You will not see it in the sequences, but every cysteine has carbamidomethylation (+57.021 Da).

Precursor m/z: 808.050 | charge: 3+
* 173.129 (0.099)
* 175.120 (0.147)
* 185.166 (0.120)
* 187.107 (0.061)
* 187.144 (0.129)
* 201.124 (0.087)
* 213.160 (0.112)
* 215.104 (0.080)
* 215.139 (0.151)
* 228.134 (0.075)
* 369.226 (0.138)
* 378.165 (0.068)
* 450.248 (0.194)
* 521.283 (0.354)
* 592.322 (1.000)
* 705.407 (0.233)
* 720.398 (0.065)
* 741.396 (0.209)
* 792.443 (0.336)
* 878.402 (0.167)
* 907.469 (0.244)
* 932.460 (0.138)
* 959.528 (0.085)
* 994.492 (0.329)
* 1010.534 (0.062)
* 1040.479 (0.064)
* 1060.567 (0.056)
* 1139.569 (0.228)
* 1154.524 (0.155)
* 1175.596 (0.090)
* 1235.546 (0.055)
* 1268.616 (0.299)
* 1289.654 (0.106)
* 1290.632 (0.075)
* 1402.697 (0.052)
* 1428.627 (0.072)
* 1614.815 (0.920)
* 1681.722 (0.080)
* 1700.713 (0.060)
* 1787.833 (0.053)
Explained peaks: [(175.120, "y1 +R"), (450.248, "y3 +FQ"), (521.283, "y4 +A"), (592.322, "y5 +A"), (705.407, "y6 +I"), (792.443, "y7 +S"), (907.469, "y8 +D"), (994.492, "y9 +S"), (1154.524, "y10 +C"), (215.104, "b2 +VD"), (378.165, "b3 +Y"), (741.396, "b6 +LLH"), (1010.534, "b9 +PTA"), (1139.569, "b10 +E"), (1268.616, "b11 +E"), (1428.627, "b12 +C"), (187.107, "a2"), (173.129, "SI-CO internal"), (201.124, "SI internal")]
Possible peptides: {"VDYLLHPTAEECSDSIAAFQR": "confident"}
PTMs: only the fixed ones | Molecular formula: C105H160N28O36S | Theoretical neutral mass: 2421.1271 Da | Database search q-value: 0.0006 | Source protein: N(G),N(G)-dimethylarginine dimethylaminohydrolase 2 isoform X1 (ddah2, A0AC58HZD1) | Precursor neutral mass: 2421.128 Da

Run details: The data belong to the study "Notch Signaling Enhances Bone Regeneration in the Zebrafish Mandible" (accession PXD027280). In terms of species, the sample is from Danio rerio. Experimental condition: material: regenerating mandible tissue. Proteolytic enzyme: trypsin. The instrument used was Q Exactive HF. The software merged each recognised isotope cluster into one peak at charge 1.